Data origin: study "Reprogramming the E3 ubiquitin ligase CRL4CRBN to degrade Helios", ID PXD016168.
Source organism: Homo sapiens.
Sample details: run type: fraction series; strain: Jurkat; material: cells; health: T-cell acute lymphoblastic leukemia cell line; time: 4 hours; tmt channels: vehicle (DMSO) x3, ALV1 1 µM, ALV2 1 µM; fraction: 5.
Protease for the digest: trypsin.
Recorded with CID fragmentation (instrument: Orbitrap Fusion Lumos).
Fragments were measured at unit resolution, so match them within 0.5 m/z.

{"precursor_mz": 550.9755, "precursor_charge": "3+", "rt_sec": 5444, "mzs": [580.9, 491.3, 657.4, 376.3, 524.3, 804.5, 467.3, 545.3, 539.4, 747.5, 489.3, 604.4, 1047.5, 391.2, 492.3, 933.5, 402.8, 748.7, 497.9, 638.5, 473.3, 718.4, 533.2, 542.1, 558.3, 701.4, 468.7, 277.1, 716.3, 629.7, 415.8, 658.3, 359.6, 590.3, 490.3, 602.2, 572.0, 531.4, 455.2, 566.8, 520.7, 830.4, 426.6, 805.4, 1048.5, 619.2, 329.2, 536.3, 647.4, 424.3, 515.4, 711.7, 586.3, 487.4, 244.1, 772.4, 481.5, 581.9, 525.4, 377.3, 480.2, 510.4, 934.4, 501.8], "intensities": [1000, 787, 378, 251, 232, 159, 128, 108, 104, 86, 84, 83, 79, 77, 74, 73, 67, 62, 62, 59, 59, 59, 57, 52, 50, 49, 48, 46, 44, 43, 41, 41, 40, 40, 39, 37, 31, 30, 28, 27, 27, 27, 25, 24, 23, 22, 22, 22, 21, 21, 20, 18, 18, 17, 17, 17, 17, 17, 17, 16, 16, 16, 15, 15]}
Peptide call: [TMT6plex]-QEAVFENLDK[TMT6plex] - very strong, 99%
PTMs: a TMT 6/10/11-plex tag on the N-terminus and a TMT 6/10/11-plex tag on K10
Explained intensity: 74%
Bond coverage: 8 of 9
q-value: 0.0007
From protein: Sulfide:quinone oxidoreductase, mitochondrial (SQOR, Q9Y6N5)
Organism: Homo sapiens
Residues whose order the peaks leave open: E2-A3
Peak labels:
* 376.3 = y(1)
* 377.3 = y(1) isotope
* 402.8 = b(5)^2
* 424.3 = y(5)^2
* 467.3 = b(6)^2
* 473.3 = y(2)-H2O
* 491.3 = y(2)
* 492.3 = y(2) isotope
* 497.9 = y(6)^2
* 524.3 = b(7)^2
* 545.3 = precursor-H2O^3
* 558.3 = b(3)
* 580.9 = b(8)^2
* 604.4 = y(3)
* 647.4 = y(9)^2
* 657.4 = b(4)
* 658.3 = b(4) isotope
* 701.4 = y(4)-NH3
* 718.4 = y(4)
* 804.5 = b(5)
* 805.4 = b(5) isotope
* 830.4 = y(5)-NH3
* 933.5 = b(6)
* 934.4 = b(6) isotope
* 1047.5 = b(7)
* 1048.5 = b(7) isotope